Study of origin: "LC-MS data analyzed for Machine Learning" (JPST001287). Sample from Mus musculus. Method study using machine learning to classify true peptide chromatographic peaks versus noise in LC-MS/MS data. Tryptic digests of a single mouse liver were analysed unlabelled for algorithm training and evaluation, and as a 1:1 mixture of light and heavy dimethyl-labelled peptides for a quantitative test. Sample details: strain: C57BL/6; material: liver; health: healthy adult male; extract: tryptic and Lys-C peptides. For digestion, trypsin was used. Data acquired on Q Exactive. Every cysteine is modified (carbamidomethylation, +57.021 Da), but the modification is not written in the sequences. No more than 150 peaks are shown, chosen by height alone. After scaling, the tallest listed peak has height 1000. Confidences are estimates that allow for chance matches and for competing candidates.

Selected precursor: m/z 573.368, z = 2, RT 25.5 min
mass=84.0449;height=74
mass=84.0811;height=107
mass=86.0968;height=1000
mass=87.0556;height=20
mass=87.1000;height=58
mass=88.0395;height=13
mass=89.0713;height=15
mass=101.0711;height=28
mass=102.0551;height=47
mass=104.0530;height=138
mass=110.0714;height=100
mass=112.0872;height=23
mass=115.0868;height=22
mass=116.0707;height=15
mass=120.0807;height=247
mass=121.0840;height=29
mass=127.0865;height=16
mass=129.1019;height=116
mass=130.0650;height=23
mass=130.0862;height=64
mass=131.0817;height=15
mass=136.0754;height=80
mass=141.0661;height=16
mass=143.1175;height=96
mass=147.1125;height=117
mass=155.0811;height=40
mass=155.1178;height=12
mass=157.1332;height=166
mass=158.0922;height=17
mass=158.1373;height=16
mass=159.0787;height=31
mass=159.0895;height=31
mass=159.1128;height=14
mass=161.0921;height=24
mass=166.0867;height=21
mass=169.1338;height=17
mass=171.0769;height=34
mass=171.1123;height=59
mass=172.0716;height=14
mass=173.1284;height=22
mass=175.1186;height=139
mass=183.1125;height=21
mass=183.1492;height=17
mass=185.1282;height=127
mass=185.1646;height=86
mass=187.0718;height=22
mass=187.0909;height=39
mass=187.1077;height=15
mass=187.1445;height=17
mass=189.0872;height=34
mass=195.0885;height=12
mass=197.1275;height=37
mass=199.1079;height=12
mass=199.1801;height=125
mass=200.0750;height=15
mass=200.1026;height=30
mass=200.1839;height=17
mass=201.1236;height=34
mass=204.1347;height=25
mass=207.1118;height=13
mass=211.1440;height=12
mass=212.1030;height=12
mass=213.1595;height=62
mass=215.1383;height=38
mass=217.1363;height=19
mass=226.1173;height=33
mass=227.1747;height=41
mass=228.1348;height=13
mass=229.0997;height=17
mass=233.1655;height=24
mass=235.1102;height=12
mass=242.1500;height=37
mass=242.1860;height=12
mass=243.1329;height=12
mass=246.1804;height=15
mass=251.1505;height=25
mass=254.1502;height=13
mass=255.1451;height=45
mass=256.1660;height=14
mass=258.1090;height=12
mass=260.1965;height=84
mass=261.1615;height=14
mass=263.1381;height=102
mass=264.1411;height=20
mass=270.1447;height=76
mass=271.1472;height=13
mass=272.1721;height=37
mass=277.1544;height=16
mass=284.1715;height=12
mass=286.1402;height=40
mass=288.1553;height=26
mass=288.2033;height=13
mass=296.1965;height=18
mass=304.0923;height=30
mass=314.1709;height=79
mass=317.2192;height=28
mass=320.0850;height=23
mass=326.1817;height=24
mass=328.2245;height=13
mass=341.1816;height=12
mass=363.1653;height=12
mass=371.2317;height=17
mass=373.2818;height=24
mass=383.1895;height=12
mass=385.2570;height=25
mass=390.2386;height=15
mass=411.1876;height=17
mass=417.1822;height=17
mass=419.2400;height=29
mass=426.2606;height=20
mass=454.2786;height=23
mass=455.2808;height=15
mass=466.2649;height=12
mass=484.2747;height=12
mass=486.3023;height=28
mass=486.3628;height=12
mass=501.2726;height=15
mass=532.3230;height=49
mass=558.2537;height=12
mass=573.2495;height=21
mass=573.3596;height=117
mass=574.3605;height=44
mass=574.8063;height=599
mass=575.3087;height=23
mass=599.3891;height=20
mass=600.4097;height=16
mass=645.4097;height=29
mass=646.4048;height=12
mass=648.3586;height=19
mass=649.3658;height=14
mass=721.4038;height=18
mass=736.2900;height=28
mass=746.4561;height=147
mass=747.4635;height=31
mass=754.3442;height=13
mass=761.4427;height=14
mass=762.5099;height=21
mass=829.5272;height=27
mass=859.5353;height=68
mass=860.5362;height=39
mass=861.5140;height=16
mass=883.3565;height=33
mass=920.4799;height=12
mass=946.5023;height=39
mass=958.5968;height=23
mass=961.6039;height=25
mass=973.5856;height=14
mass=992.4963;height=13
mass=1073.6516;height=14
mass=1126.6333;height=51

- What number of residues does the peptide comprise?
  It contains 10 residues.

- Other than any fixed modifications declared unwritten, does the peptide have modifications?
  None to report.

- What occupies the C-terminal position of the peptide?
  Lysine, written K.

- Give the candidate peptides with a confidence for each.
  ALAQYLLLLK, 0.98

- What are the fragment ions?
  84.0449: Q-NH3 immonium, 84.0811: K-NH3 immonium, 86.0968: L/I immonium, 87.1000: L/I immonium isotope, 101.0711: Q immonium, 129.1019: y1-H2O, 130.0862: y1-NH3, 136.0754: Y immonium, 147.1125: y1, 157.1332: a2, 158.1373: a2 isotope, 185.1282: b2, 242.1860: y2-H2O, 256.1660: b3, 260.1965: y2, 363.1653: AQY internal, 373.2818: y3, 390.2386: YLL internal, 486.3628: y4, 762.5099: y6, 961.6039: y8
Further peaks fit a co-eluting peptide: LLGNMIVIVLGHHLGK [z=3] - 204.1347: y2, 227.1747: b2, 317.2192: y3, 454.2786: y4, 648.3586: y6, 761.4427: y7